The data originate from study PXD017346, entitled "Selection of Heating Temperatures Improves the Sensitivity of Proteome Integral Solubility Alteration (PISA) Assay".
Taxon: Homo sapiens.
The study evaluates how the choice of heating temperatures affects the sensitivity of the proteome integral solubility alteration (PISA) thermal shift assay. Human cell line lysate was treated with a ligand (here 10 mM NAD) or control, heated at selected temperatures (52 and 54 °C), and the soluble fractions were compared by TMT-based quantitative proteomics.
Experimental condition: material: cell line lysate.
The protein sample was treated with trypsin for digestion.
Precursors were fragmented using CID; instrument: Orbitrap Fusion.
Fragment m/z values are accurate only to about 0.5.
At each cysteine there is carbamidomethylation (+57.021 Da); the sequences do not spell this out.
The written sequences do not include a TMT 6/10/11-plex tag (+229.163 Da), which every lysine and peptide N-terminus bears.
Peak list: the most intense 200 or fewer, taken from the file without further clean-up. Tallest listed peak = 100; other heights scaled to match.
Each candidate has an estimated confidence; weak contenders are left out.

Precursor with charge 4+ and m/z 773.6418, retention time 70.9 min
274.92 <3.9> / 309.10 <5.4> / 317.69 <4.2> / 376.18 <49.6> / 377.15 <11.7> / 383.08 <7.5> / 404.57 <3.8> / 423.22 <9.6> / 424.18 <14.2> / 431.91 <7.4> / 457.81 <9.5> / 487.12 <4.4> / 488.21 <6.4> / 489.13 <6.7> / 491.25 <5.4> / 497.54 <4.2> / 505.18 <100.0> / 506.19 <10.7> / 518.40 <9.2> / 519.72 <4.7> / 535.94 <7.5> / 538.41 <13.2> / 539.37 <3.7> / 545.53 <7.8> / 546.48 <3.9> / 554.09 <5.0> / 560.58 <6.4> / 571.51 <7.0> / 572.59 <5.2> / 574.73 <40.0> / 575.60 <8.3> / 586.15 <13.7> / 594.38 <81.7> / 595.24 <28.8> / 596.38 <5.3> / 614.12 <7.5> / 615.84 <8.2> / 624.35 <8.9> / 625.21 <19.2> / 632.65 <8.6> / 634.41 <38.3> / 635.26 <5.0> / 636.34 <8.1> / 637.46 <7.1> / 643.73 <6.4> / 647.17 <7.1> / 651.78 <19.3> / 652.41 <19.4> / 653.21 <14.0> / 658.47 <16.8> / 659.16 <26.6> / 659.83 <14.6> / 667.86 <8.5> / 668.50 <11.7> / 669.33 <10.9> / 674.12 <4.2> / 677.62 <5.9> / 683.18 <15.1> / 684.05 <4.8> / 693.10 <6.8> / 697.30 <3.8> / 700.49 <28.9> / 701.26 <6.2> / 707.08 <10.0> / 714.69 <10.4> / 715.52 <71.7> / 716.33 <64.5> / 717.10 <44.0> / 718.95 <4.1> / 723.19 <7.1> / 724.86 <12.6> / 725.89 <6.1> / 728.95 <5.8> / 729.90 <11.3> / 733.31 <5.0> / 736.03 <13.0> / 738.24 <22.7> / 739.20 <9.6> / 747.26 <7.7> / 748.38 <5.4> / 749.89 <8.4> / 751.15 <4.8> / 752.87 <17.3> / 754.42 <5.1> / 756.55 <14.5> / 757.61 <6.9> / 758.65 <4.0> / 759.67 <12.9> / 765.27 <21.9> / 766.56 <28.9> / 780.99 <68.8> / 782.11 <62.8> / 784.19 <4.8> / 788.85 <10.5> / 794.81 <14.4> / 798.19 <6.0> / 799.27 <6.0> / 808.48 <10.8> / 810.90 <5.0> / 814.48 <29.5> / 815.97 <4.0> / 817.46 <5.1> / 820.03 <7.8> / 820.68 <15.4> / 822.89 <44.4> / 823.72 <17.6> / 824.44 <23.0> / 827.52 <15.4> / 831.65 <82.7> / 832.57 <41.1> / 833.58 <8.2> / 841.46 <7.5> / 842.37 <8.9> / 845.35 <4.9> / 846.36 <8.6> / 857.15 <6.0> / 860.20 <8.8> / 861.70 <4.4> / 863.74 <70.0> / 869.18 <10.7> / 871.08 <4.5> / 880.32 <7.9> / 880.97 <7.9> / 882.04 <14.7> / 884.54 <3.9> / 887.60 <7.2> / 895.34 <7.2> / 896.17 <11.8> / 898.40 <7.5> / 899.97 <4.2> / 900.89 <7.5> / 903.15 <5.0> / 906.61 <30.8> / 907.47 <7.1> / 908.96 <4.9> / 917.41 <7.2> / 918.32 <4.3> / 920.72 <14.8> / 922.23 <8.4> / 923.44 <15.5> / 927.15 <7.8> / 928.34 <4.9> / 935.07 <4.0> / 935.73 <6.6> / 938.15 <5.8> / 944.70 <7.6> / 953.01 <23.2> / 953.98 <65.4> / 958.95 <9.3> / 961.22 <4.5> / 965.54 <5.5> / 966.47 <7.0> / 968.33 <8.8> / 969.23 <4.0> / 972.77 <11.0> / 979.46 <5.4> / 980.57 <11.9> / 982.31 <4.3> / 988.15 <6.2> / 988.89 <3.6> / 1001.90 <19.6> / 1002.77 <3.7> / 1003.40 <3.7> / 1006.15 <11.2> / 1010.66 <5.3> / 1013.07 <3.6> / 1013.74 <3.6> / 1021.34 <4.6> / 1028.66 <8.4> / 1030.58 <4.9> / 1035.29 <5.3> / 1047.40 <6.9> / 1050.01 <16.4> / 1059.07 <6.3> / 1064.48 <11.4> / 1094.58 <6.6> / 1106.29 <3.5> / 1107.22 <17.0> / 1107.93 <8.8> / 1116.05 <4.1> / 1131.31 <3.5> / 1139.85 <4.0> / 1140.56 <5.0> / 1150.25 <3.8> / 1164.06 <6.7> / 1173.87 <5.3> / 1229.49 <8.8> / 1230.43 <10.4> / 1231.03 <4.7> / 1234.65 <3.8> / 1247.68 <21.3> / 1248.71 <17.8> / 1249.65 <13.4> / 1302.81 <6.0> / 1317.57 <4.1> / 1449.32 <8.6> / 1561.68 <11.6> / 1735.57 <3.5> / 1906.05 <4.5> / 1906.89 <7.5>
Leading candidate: QQCMEELVSLITQDPPLDMEEK
Confidence in the match: near certain
Molecular formula: C126[13C]8H221N29[15N]2O45S3 | Calculated mass: 3090.5329 Da | Backbone bonds with an ion: 15 of 21 | Species: Homo sapiens | Measured neutral mass: 3090.538 Da | Stretches of unproven order: Q1-E6, S9-L10
Peak assignments:
376.18 y1
377.15 y1 13C
505.18 y2
506.19 y2 13C
574.73 b7++
594.38 y8++
634.41 y3
635.26 y3 13C
651.78 y9++
747.26 y4-H2O
765.27 y4
766.56 y11++
780.99 b11++
822.89 y12++
831.65 b12++
880.32 y5
923.44 y14++
953.01 b14++
972.77 y15++
1001.90 b15++
1035.29 b6
1050.01 b16++
1229.49 b19++ or b8-H2O
1230.43 b8-NH3
1247.68 b8
1248.71 b8 13C